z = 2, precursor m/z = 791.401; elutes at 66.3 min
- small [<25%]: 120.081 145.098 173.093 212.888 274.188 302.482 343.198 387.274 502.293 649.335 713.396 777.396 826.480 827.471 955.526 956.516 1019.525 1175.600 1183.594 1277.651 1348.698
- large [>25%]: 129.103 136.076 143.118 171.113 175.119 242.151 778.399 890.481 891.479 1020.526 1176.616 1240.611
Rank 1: GIATGYEIQM(+15.99)DLVR, near certain
Mods: oxidation on M10
Elemental formula: C68H112N18O23S
Neutral mass: 1580.787 Da
Residues the ladder does not order: G1-I2, G5-Y6
Marked peaks:
- 175.119: y1 +R
- 274.188: y2 +V
- 387.274: y3 +L
- 502.293: y4 +D
- 649.335: y5 +M(+15.99)
- 777.396: y6 +Q
- 890.481: y7 +I
- 1019.525: y8 +E
- 171.113: b2 +GI
- 242.151: b3 +A
- 343.198: b4 +T
- 713.396: y6-64
- 826.480: y7-64
- 955.526: y8-64
- 143.118: a2
- 145.098: int AT-28
- 173.093: int AT
- 136.076: imm. Y

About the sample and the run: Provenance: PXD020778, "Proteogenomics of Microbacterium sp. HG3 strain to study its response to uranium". Sample organism: Microbacterium sp. Recorded for this sample: strain: HG3. Proteolysis was carried out with trypsin. Instrument = Q Exactive HF.